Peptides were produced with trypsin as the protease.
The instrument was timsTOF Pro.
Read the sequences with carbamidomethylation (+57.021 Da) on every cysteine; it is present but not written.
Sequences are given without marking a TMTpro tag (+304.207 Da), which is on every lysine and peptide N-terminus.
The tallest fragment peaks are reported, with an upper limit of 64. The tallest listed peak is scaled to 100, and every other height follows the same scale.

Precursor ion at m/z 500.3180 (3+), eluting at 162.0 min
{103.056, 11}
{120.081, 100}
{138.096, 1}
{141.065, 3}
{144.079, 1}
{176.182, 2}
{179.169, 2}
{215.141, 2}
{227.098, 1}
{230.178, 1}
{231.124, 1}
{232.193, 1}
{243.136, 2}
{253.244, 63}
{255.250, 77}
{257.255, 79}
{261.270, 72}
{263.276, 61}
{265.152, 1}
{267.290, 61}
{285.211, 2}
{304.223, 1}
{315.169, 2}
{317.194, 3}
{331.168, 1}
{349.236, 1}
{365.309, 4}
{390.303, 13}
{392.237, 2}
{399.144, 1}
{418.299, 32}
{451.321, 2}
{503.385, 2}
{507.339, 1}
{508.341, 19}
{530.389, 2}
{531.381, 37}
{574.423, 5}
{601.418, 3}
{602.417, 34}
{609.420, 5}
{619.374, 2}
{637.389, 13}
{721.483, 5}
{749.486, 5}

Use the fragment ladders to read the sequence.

With m/z 500.3180 and charge 3+, the precursor has a neutral mass of 1497.932 Da.

The y-ion series, read from the C-terminus, with a start of 19.018 (water plus a proton):
y1 451.321: +432.303 = K(+304.21)
y2 508.341: +57.020 = G
y3 637.389: +129.048 = E
Final y -> MH+: 861.55 = residues not identified by this step

b series, read from the N-terminus, starting from a proton (1.007):
b1 418.299: +417.292 = L/I with the terminal +304.21
b2 531.381: +113.082 = L/I
b3 602.417: +71.036 = A
b4 749.486: +147.069 = F

Joining the ladders at b 749.486 and y 637.389: 113.07 = L/I

The peptide that matches is LLAFLEGK, with a calculated mass of 1497.942 Da. The masses do not tell L from I, so that choice is not read from the ladders.

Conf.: almost certain
Fragment assignments:
* 120.081 = immonium F
* 390.303 = a1
* 418.299 = b1
* 451.321 = y1
* 503.385 = a2
* 508.341 = y2
* 531.381 = b2
* 574.423 = a3
* 602.417 = b3
* 619.374 = y3-H2O
* 637.389 = y3
* 749.486 = b4